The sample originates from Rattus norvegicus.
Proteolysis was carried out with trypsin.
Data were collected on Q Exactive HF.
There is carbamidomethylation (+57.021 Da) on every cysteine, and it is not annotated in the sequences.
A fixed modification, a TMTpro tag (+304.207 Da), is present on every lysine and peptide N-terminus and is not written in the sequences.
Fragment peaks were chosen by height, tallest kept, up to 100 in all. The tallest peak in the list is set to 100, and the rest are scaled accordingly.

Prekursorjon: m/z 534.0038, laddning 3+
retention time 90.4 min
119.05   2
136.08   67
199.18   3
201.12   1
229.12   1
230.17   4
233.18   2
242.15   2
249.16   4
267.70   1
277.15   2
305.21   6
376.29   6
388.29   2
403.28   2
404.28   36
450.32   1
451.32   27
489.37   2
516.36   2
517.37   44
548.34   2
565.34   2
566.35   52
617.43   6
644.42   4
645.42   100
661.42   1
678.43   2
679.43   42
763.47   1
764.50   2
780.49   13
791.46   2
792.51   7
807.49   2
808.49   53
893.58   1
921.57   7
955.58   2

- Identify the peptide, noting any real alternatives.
  * VIQYLLDK (99%)

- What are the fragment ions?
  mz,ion
136.08,Y immonium
201.12,int(LD-CO)
229.12,int(LD)
242.15,int(IQ)
249.16,int(YL-CO)
277.15,int(YL)
305.21,whole tag
376.29,a1
404.28,b1
451.32,y1
489.37,a2
517.37,b2
548.34,y2-H2O
566.35,y2
617.43,a3
645.42,b3
661.42,y3-H2O
679.43,y3
780.49,a4
791.46,b4-NH3
792.51,y4
808.49,b4
893.58,a5
921.57,b5
955.58,y5

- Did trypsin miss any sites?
  It has none.

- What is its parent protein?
  Ras-specific guanine nucleotide-releasing factor 2 (Rasgrf2, Q99JE4), residues 1161 to 1168 (shared; other genes: 1).

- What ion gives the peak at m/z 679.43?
  Peak at m/z 679.43, assigned y3: the last 3 residues (LDK), charge 1+.

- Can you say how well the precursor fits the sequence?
  Using the theoretical m/z of 534.0037, one obtains an error of +0.2 ppm.